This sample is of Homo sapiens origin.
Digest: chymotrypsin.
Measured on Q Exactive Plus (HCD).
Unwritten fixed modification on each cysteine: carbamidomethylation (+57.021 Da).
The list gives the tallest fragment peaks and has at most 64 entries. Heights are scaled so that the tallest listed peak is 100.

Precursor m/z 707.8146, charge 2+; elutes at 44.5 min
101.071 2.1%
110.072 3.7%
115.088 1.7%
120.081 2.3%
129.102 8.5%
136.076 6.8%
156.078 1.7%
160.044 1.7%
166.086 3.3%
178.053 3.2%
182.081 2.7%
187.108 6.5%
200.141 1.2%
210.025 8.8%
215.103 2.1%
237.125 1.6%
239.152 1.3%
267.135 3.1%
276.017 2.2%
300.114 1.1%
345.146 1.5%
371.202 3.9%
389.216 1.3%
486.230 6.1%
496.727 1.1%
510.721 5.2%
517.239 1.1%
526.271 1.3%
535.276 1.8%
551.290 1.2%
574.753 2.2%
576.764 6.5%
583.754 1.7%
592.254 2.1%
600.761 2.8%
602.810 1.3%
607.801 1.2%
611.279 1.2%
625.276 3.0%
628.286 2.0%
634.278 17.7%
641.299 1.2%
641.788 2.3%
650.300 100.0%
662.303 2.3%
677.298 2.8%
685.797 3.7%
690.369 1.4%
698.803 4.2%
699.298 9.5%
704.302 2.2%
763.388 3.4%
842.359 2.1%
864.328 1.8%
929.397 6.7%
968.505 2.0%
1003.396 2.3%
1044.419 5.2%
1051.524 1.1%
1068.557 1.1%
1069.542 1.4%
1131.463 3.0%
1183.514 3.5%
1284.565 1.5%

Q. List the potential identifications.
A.
#1 DVRDSMCRQTF (confidence 99%)

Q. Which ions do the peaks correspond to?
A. 101.071 is Imm-Q | 120.081 is Imm-F | 166.086 is y(1) | 187.108 is a(2) | 215.103 is b(2) | 267.135 is y(2) | 371.202 is b(3) | 486.230 is b(4) | 510.721 is b(8)^2 | 551.290 is y(4) | 574.753 is b(9)^2 | 592.254 is y(9)-17^2 | 600.761 is y(9)^2 | 625.276 is b(10)^2 | 641.299 is y(10)-18^2 | 641.788 is y(10)-17^2 | 650.300 is y(10)^2 | 698.803 is parent-18^2 | 699.298 is parent-17^2 | 704.302 is b(6) | 842.359 is y(6) | 864.328 is b(7) | 929.397 is y(7) | 1003.396 is b(8)-17 | 1044.419 is y(8) | 1131.463 is b(9)-17 | 1183.514 is y(9)-17

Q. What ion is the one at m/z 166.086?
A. The m/z 166.086 peak is y(1), meaning the last residue (F), charge 1+.

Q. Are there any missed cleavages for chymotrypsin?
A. Zero missed sites.

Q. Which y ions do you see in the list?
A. y1, y2, y4, y6, y7, y8, y9 and y10.